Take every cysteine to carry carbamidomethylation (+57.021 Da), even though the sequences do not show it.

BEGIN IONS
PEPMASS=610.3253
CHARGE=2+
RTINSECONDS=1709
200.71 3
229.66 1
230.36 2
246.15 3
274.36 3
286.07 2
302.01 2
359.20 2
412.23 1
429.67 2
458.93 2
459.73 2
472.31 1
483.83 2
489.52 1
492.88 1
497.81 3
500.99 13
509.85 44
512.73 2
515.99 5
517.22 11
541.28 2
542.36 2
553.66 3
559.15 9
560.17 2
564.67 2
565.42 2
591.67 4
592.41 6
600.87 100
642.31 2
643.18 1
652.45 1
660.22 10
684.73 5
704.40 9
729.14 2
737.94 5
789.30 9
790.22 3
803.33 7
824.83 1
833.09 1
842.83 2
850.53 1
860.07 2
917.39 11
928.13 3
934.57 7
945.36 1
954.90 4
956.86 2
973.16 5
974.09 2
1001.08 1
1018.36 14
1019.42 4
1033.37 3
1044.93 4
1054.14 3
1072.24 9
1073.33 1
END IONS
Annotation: 274.36 [y2+]; 704.40 [y6+]; 803.33 [y7+]; 934.57 [y8+]; 1033.37 [y9+]; 517.22 [y9++]; 917.39 [y8-NH3+]; 600.87 [prec-H2O++]
Suggested sequence: SVVMVDDSIVR 0.98
PTMs: none; Molecular formula: C51H90N14O18S; Error: +6.7 ppm; Share of listed intensity explained: 40%; Bond coverage: 5 of 10; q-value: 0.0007; Neutral mass: 1218.636 Da; Stretches of unproven order: S1-V2, D6-I9, V10-R11

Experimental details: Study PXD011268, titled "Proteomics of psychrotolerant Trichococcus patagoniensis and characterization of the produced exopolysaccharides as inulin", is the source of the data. Derived from Trichococcus patagoniensis. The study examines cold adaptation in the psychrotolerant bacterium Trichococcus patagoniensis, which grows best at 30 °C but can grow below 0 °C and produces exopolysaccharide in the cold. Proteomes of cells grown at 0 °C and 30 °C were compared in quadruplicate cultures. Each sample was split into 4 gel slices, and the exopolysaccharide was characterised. Proteolysis was carried out with trypsin. Mass spectrometer LTQ Orbitrap, fragmentation CID. Expect fragment mass errors of up to 0.5 m/z.